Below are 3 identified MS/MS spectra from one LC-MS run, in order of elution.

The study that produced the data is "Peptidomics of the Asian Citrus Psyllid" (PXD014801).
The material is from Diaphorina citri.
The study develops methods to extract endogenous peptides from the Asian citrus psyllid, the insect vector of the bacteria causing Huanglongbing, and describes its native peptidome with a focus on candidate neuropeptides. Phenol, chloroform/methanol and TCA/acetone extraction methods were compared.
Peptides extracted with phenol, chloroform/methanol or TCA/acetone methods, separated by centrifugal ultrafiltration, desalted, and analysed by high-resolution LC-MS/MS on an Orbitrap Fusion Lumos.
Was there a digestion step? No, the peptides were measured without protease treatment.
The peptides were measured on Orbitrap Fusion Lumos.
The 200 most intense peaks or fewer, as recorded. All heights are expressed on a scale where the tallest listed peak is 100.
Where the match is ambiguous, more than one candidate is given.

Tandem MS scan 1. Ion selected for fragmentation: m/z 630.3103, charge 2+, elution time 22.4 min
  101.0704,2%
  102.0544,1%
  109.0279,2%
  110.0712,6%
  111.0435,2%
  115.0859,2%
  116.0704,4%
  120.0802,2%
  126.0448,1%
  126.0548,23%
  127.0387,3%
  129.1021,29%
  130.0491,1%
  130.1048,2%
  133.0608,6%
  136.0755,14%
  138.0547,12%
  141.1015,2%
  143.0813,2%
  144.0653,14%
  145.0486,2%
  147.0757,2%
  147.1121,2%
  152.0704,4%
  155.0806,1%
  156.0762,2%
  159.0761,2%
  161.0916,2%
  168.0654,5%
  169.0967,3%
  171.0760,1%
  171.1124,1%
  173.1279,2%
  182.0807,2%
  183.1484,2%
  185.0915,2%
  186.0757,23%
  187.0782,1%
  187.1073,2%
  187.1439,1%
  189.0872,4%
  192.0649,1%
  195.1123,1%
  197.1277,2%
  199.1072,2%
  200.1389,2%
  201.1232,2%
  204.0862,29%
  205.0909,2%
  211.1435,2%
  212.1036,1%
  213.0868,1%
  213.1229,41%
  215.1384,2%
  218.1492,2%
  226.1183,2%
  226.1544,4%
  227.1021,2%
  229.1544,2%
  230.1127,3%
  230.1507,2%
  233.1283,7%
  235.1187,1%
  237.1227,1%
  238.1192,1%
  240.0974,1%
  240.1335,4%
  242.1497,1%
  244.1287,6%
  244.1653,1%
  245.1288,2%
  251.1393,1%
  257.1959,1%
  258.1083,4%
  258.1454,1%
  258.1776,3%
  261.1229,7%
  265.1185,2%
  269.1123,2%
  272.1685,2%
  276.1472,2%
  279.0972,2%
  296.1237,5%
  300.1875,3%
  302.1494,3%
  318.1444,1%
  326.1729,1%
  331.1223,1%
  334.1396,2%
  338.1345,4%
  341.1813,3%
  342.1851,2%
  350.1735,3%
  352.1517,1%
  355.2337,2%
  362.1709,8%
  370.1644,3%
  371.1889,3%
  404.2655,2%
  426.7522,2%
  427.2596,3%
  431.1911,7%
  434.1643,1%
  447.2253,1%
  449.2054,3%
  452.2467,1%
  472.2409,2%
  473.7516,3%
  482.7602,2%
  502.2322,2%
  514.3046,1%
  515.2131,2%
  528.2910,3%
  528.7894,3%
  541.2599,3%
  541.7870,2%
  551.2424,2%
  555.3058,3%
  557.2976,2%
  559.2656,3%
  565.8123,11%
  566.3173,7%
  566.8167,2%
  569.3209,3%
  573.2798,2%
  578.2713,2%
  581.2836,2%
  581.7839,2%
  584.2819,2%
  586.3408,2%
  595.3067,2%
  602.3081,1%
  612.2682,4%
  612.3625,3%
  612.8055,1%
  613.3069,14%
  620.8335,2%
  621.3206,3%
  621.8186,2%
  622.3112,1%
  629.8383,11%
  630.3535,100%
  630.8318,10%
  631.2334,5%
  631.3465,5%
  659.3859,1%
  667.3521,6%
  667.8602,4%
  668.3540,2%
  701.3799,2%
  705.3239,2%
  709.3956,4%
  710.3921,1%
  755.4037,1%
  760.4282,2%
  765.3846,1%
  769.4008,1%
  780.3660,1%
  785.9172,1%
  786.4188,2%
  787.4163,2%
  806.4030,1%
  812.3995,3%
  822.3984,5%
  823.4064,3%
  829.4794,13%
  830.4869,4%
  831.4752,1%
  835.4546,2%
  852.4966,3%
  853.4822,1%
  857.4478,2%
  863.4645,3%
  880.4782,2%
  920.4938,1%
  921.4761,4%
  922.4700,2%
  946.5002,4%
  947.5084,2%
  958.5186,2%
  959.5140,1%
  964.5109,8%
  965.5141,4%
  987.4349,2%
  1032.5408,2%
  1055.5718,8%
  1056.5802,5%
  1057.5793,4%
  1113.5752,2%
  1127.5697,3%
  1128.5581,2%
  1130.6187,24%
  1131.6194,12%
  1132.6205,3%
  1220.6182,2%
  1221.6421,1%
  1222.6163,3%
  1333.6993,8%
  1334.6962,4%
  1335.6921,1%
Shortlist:
* KPLDTPGPGTYN - 0.90
Source protein: Flocculation protein FLO11-like (LOC103510466, A0A3Q0IVL7)
Residues: 701-712
Measured neutral mass: 1258.606 Da
Explained peaks: 133.0608 -> y1+; 136.0755 -> imm(Y); 226.1544 -> b2+; 279.0972 -> y2-NH3+; 296.1237 -> y2+; 473.7516 -> b10-H2O++; 482.7602 -> b10++; 551.2424 -> y5+; 555.3058 -> b5+; 621.3206 -> parent-H2O++; 621.8186 -> parent-H2O++ 13C; 705.3239 -> y7+; 709.3956 -> b7+; 863.4645 -> b9+; 946.5002 -> b10-H2O+; 947.5084 -> b10-H2O+ 13C; 964.5109 -> b10+; 965.5141 -> b10+ 13C; 1127.5697 -> b11+

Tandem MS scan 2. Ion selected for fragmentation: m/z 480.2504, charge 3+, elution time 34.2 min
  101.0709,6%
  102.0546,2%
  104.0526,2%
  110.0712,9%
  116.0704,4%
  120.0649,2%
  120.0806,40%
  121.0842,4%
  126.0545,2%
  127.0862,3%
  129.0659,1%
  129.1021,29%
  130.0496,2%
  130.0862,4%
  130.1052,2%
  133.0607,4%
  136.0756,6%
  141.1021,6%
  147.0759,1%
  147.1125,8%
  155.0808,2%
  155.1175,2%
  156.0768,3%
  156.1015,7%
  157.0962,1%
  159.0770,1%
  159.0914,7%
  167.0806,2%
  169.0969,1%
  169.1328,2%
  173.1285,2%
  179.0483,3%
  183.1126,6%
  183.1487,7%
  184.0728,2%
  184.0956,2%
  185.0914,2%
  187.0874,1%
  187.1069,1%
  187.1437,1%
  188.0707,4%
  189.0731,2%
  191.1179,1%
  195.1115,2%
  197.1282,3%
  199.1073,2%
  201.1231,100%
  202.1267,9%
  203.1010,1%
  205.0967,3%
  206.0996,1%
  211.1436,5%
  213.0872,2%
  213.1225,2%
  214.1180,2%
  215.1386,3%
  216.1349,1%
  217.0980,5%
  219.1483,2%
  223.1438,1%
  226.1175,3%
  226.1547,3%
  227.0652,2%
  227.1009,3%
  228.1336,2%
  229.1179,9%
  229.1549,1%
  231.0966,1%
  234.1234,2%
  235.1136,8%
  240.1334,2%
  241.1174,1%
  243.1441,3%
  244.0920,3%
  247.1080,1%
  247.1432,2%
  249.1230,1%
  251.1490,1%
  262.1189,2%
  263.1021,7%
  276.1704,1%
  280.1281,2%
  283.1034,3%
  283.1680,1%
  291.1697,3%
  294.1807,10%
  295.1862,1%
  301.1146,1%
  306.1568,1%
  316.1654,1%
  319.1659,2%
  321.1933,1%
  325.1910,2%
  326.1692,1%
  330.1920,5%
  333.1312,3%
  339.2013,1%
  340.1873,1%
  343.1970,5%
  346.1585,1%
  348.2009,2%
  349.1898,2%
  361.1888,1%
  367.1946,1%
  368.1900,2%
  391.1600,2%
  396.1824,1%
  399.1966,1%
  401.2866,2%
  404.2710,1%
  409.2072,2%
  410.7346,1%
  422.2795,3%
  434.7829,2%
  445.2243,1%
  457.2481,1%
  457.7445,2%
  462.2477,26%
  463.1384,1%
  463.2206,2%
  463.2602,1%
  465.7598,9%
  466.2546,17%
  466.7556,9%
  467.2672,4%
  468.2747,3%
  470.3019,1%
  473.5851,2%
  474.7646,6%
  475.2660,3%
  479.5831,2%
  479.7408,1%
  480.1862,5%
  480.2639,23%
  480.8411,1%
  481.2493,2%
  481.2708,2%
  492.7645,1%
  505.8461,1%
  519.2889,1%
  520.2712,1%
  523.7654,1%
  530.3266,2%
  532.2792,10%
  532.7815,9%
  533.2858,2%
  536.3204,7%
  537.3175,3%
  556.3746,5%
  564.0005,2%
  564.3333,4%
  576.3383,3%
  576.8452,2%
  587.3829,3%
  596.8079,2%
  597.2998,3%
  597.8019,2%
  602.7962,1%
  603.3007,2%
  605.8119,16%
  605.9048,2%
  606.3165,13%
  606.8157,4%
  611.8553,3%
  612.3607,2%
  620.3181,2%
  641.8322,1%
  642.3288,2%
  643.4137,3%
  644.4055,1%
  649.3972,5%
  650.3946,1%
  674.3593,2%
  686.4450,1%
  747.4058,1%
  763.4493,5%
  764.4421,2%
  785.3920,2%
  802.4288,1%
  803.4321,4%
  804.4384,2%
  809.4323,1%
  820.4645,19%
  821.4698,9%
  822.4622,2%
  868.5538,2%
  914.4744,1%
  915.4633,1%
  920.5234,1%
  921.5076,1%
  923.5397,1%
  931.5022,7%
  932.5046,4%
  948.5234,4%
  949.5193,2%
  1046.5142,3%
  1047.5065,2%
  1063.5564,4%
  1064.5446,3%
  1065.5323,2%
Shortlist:
* DIFDQGNLNKFK - 0.99
Source protein: Aspartate, glycine, lysine and serine-rich protein (LOC103512488, A0A3Q0IZR5)
Residues: 247-258
Measured neutral mass: 1437.729 Da
Explained peaks: 101.0709 -> imm(Q); 120.0806 -> imm(F); 121.0842 -> imm(F) 13C; 129.1021 -> y1-H2O+; 130.0862 -> y1-NH3+; 130.1052 -> y1-H2O+ 13C; 147.1125 -> y1+; 201.1231 -> a2+; 202.1267 -> a2+ 13C; 228.1336 -> internal NL; 229.1179 -> b2+; 243.1441 -> internal NK; 244.0920 -> internal DQ; 263.1021 -> internal FD; 276.1704 -> y2-H2O+; 294.1807 -> y2+; 295.1862 -> y2+ 13C; 301.1146 -> internal DQG; 391.1600 -> internal FDQ; 399.1966 -> internal GNLN; 410.7346 -> y7++; 422.2795 -> y3+; 466.2546 -> y8-NH3++; 466.7556 -> y8-NH3++ 13C; 474.7646 -> y8++; 475.2660 -> y8++ 13C; 519.2889 -> y4-NH3+; 523.7654 -> y9-NH3++; 532.2792 -> y9++; 532.7815 -> y9++ 13C; 533.2858 -> y9++ 13C2; 536.3204 -> y4+; 596.8079 -> y10-H2O++; 597.2998 -> y10-NH3++; 597.8019 -> y10-NH3++ 13C; 605.8119 -> y10++; 606.3165 -> y10++ 13C; 606.8157 -> y10++ 13C2; 649.3972 -> y5+; 650.3946 -> y5+ 13C; 763.4493 -> y6+; 803.4321 -> y7-NH3+; 804.4384 -> y7-NH3+ 13C; 820.4645 -> y7+; 821.4698 -> y7+ 13C; 931.5022 -> y8-NH3+; 932.5046 -> y8-NH3+ 13C; 948.5234 -> y8+; 949.5193 -> y8+ 13C; 1046.5142 -> y9-NH3+; 1063.5564 -> y9+

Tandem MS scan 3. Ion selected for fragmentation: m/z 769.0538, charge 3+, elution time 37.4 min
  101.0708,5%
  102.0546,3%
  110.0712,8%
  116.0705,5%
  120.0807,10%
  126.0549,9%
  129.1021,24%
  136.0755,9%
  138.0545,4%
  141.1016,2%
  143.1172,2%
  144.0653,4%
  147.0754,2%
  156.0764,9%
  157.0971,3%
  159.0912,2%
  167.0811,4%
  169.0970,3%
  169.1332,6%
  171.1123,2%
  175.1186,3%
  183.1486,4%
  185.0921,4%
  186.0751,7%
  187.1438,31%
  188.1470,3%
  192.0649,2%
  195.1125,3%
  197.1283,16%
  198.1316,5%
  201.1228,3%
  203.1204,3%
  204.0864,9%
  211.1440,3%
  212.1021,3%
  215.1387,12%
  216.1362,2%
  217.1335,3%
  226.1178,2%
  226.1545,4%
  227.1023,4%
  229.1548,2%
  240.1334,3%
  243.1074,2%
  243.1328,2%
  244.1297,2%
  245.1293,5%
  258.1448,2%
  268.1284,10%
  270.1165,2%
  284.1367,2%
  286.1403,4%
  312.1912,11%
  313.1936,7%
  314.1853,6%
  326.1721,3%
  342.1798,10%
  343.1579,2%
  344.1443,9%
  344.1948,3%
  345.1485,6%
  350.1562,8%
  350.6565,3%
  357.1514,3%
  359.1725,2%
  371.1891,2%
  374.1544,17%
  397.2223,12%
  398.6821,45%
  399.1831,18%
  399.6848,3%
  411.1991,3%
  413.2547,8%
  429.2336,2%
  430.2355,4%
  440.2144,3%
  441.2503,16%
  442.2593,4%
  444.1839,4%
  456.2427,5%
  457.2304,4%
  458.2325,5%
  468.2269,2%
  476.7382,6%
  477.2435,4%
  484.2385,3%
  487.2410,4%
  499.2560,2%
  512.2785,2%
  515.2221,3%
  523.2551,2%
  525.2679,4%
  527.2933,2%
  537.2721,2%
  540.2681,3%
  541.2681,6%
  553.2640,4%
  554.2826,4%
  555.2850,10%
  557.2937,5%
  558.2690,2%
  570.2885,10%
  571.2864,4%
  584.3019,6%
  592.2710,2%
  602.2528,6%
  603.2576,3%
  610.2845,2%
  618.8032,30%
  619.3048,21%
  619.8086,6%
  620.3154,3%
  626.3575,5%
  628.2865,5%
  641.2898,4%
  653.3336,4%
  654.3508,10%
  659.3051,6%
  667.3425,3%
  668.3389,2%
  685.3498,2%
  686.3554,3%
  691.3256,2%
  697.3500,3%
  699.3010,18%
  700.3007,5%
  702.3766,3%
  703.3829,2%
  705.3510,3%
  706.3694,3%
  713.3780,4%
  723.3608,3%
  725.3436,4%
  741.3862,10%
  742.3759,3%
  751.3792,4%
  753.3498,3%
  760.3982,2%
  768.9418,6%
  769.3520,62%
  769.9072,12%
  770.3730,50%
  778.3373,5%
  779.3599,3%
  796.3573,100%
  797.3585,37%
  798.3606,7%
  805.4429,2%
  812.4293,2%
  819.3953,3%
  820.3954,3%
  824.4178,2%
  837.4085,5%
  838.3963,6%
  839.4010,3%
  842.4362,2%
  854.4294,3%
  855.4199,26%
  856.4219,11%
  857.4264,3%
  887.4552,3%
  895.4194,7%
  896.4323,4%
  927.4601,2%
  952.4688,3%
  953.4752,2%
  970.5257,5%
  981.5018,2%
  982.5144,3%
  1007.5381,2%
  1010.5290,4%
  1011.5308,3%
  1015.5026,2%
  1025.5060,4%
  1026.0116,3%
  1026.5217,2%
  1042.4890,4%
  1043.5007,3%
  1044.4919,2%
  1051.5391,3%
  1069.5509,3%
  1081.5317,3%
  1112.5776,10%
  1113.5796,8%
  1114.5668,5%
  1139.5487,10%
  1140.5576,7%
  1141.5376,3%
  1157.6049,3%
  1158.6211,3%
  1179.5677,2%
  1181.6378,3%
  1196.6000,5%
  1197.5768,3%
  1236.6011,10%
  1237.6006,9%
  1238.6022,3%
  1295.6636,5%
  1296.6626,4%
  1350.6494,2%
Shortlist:
* TIPSTPTSGINPPFVPPSASSGGH - 0.99
Source protein: Alpha-endosulfine (LOC103520391, A0A1S3DKE3)
Residues: 134-157
Measured neutral mass: 2304.140 Da
Explained peaks: 110.0712 -> imm(H); 120.0807 -> imm(F); 143.1172 -> internal GI-CO; 156.0764 -> y1+; 157.0971 -> internal PS-CO; 167.0811 -> internal PS-H2O; 171.1123 -> internal GI; 183.1486 -> internal IP-CO; 185.0921 -> internal PS; 187.1438 -> a2+; 188.1470 -> a2+ 13C; 195.1125 -> internal PP; 197.1283 -> b2-H2O+; 198.1316 -> b2-H2O+ 13C; 211.1440 -> internal IP; 212.1021 -> internal NP; 215.1387 -> b2+; 217.1335 -> internal PF-CO; 240.1334 -> internal SGI-H2O; 245.1293 -> internal PF; 258.1448 -> internal SGI; 268.1284 -> internal PST-H2O; 270.1165 -> y3+; 286.1403 -> internal PST; 312.1912 -> b3+; 342.1798 -> internal PPF; 343.1579 -> internal PTSG; 344.1948 -> internal PFV; 350.1562 -> y8++; 350.6565 -> y8++ 13C; 357.1514 -> y4+; 398.6821 -> y9++; 399.1831 -> y9++ 13C; 399.6848 -> y9++ 13C2; 440.2144 -> internal PPSAS; 441.2503 -> internal PPFV; 444.1839 -> y5+; 456.2427 -> internal PTSGI; 484.2385 -> internal PSTPT; 515.2221 -> y6+; 570.2885 -> internal PTSGIN; 571.2864 -> internal PTSGIN 13C; 602.2528 -> y7+; 603.2576 -> y7+ 13C; 618.8032 -> y13++; 619.3048 -> y13++ 13C; 619.8086 -> y13++ 13C2; 620.3154 -> y13++ 13C3; 699.3010 -> y8+; 700.3007 -> y8+ 13C; 723.3608 -> y15-H2O++; 796.3573 -> y9+; 797.3585 -> y9+ 13C; 798.3606 -> y9+ 13C2; 824.4178 -> b9-H2O+; 895.4194 -> y10+; 1042.4890 -> y11+; 1043.5007 -> y11+ 13C; 1051.5391 -> b11-H2O+; 1069.5509 -> b11+; 1139.5487 -> y12+; 1140.5576 -> y12+ 13C; 1236.6011 -> y13+; 1237.6006 -> y13+ 13C; 1238.6022 -> y13+ 13C2; 1350.6494 -> y14+